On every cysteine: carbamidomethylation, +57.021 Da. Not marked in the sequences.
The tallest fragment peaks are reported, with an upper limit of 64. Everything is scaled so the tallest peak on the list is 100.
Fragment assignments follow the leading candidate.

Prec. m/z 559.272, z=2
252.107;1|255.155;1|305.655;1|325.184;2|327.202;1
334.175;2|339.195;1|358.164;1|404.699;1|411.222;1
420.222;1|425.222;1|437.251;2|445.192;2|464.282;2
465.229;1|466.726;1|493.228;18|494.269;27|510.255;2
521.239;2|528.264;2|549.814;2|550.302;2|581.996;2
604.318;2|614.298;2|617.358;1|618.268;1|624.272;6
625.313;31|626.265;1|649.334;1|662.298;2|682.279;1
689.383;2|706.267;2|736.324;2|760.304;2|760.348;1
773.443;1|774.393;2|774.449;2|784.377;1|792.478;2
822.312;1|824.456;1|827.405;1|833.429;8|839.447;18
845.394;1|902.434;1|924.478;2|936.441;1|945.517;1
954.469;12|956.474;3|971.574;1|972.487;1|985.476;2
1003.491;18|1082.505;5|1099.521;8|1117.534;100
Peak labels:
y3 +YVR 437.251
y4 +G 494.269
y5 +M 625.313
y6 +K(hib) 839.447
y6++ 420.222
y7 +D 954.469
b3 +YDK(hib) 493.228
b4 +M 624.272
a3 465.229
parent 1117.534
Sequence: YDK(hib)MGYVR, probability 90%
Mods: hydroxyisobutyrylation on K3
Formula: C50H76N12O15S
Theoretical neutral mass: 1116.5274 Da
Intensity explained: 65%
Protein match: Phosphatidylinositol 4-kinase alpha (Pi4ka, E9Q3L2)
Location: 1666-1673
Organism: Mus musculus
Neutral mass: 1116.529 Da
Order not fixed by the main ion series: Y6-R8

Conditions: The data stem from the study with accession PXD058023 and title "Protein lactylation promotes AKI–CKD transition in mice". Origin (species): Mus musculus. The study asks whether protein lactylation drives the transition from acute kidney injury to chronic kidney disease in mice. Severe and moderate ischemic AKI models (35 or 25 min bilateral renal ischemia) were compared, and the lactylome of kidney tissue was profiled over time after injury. Experimental condition: material: kidney. The digesting enzyme was trypsin. Measurements were performed with timsTOF Pro as the instrument. Fragment m/z values are singly charged equivalents where a charge could be assigned, and as recorded otherwise.